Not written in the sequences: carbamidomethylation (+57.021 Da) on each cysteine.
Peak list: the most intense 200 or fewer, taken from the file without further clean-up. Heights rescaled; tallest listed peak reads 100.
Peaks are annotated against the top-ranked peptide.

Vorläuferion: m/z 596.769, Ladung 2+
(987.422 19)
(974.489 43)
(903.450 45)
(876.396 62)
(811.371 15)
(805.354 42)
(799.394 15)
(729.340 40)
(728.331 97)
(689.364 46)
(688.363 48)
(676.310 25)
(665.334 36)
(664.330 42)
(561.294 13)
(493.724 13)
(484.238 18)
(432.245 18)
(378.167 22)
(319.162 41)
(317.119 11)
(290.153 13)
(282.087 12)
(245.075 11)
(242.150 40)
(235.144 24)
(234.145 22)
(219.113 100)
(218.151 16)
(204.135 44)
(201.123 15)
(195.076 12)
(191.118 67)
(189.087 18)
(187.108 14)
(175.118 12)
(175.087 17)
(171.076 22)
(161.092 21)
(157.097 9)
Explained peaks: 204.135 y2 +GK, 319.162 y3 +D, 432.245 y4 +I, 561.294 y5 +E, 676.310 y6 +D, 805.354 y7 +E, 876.396 y8 +A, 189.087 b2 +ST, 187.108 y2-NH3, 987.422 y9-NH3, 493.724 y9-H2O 2+, 171.076 b2-H2O, 161.092 a2
Best hit: STQAEDEIDGK
P(correct): 0.99
Molecular formula: C47H77N13O23; Theoretical neutral mass: 1191.5255 Da; Matched intensity: 29%; Backbone bonds with an ion: 8 of 10; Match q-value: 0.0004; Source protein: Uncharacterized protein (THAPSDRAFT_22109, B8C128); Order taken from the database: S1-T2, G10-K11

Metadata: Sample details: organism: Thalassiosira pseudonana; strain: CCMP1335; material: whole cells; treatment: cobalt added (no zinc); time: log phase; medium: EDTA-buffered trace metal seawater medium. Proteins were proteolysed with trypsin. Which instrument? Q Exactive.